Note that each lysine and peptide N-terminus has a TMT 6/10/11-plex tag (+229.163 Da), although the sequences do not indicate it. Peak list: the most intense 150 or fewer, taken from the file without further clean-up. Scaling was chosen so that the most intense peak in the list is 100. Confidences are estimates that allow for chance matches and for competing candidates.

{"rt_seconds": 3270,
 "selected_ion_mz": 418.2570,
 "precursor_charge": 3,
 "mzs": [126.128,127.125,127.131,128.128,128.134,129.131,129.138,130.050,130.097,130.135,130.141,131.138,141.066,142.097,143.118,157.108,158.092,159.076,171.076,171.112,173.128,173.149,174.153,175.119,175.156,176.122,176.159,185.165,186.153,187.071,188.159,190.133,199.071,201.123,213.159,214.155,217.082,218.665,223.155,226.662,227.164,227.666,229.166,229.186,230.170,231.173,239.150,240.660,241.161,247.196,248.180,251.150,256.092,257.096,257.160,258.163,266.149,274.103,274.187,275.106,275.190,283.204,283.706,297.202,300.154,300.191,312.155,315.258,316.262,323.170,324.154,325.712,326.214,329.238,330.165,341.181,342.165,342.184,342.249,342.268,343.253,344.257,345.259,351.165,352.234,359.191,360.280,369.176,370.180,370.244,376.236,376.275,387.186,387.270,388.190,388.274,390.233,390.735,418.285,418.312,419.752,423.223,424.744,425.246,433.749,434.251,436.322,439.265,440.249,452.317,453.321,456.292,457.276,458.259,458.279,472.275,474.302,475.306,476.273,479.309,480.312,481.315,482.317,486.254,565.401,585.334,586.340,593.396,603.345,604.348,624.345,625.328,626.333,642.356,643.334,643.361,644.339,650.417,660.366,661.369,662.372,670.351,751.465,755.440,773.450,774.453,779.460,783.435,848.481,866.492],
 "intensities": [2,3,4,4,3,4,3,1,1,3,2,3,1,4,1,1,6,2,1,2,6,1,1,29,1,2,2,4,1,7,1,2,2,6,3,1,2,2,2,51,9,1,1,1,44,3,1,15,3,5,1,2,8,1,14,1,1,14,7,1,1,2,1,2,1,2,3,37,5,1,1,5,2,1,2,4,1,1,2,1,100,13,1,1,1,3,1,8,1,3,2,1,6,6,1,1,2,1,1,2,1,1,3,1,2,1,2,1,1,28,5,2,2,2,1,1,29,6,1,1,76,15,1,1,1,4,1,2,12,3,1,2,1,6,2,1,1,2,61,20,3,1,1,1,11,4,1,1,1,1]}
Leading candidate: LHLGESLVR (very strong)
Molecular formula: C53[13C]4H98N15[15N]O15
Monoisotopic mass: 1251.7502 Da
Explained intensity: 84%
Backbone bonds with an ion: 8 of 8
Protein match: LD05679p (Lipt1, Q8SX78)
Protein's organism: Drosophila melanogaster
Neutral mass: 1251.749 Da
Annotation: y1 (175.119) | y2 (274.187) | y3 (387.270) | y4 (474.302) | y5 (603.345) | y6 (660.366) | y7 (773.450) | b1 (343.253) | b2 (480.312) | b2²⁺ (240.660) | b3 (593.396) | b3²⁺ (297.202) | b4 (650.417) | b4²⁺ (325.712) | b5 (779.460) | b5²⁺ (390.233) | b6 (866.492) | b6²⁺ (433.749) | y1-H2O (157.108) | y1-NH3 (158.092) | y2-NH3 (257.160) | y3-NH3 (370.244) | y4-H2O (456.292) | y4-NH3 (457.276) | y5-H2O (585.334) | y6-H2O (642.356) | y6-NH3 (643.334) | y7-H2O (755.440) | b6-H2O (848.481) | b6-H2O²⁺ (424.744) | a1 (315.258) | a2 (452.317) | a3 (565.401) | a5 (751.465) | internal LG-CO (143.118) | internal GE-CO (159.076) | internal LG (171.112) | internal SL-CO (173.128) | internal LV-CO (185.165) | internal GE (187.071) | internal ES-H2O (199.071) | internal SL (201.123) | internal LV (213.159) | internal ES (217.082) | internal HL-CO (223.155) | internal HL (251.150) | internal GES-H2O (256.092) | internal GES (274.103) | internal LGE (300.154) | internal SLV (300.191) | internal ESL-H2O (312.155) | internal ESL (330.165) | internal LGES (387.186) | whole tag (230.170) | reporter (126.128) | reporter (127.125) | reporter (127.131) | reporter (128.128) | reporter (128.134) | reporter (129.131) | reporter (129.138) | reporter (130.135) | reporter (130.141) | reporter (131.138) | y1 iso1 (176.122) | whole tag iso1 (231.173) | b2²⁺ iso1 (241.161) | internal GES-H2O iso1 (257.096) | y2-NH3 iso1 (258.163) | internal GES iso1 (275.106) | y2 iso1 (275.190) | a1 iso1 (316.262) | b4²⁺ iso1 (326.214) | b1 iso1 (344.257) | b1 iso2 (345.259) | internal LGES iso1 (388.190) | y3 iso1 (388.274) | b5²⁺ iso1 (390.735) | b6-H2O²⁺ iso1 (425.246) | b6²⁺ iso1 (434.251) | a2 iso1 (453.321) | y4-NH3 iso1 (458.279) | y4 iso1 (475.306) | b2 iso1 (481.315) | b2 iso2 (482.317) | y5-H2O iso1 (586.340) | y5 iso1 (604.348) | y6-H2O iso1 (643.361) | y6-NH3 iso1 (644.339) | y6 iso1 (661.369) | y6 iso2 (662.372) | y7 iso1 (774.453)

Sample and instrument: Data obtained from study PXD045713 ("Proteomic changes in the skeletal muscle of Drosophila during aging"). The sample was sourced from Drosophila melanogaster. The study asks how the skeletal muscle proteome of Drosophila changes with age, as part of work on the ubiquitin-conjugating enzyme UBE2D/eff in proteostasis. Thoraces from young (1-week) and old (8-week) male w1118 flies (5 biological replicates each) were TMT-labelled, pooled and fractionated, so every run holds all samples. Conditions of this sample: run type: fraction series; strain: w1118; material: thorax (skeletal muscle), male; mixed conditions: age 1 week and 8 weeks; fraction: 2. Digestion protease: trypsin. Acquisition: HCD on Orbitrap Fusion.